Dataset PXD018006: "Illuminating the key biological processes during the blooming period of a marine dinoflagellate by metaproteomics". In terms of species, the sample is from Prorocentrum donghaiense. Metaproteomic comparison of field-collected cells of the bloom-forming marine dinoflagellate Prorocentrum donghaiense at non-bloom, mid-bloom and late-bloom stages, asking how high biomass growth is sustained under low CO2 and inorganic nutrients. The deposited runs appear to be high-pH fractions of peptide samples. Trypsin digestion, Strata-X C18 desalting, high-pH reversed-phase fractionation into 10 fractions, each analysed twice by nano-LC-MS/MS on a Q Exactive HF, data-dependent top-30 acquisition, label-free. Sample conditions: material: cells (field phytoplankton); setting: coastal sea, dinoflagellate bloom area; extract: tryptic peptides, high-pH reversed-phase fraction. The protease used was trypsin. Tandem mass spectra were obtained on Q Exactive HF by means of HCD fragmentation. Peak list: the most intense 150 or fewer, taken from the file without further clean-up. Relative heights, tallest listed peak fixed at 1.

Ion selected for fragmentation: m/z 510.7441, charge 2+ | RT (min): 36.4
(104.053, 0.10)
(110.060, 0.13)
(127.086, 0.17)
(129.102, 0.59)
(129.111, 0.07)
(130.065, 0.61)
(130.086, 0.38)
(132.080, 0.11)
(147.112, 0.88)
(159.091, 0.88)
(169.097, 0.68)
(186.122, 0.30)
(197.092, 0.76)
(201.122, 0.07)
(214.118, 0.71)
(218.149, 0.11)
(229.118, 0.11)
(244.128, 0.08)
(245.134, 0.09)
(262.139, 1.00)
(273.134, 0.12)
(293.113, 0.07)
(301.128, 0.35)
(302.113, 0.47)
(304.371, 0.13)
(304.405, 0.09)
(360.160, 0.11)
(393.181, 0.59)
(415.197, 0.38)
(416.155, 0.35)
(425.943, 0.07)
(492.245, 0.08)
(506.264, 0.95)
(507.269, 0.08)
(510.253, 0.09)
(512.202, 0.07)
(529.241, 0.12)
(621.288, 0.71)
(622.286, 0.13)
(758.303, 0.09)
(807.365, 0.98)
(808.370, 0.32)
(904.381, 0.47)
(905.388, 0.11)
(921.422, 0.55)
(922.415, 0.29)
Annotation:
147.112  y1
262.139  y2
393.181  y3
506.264  y4
621.288  y5
807.365  y6
921.422  y7
214.118  b2
129.102  y1-18
130.086  y1-17
244.128  y2-18
904.381  y7-17
197.092  b2-17
186.122  a2
201.122  internal DL-28
229.118  internal DL
273.134  internal NW-28
301.128  internal NW
302.113  internal WD
360.160  internal DLM
415.197  internal WDL
416.155  internal NWD
529.241  internal NWDL
104.053  immonium M
159.091  immonium W
507.269  y4 M+1
622.286  y5 M+1
808.370  y6 M+1
905.388  y7-17 M+1
Suggested sequence: VNWDLMDK, probability 99%
Modified residues: none; Intensity explained: 81%; Cleavages seen: 7 of 7; Observed mass: 1019.474 Da; Order not fixed by the main ion series: none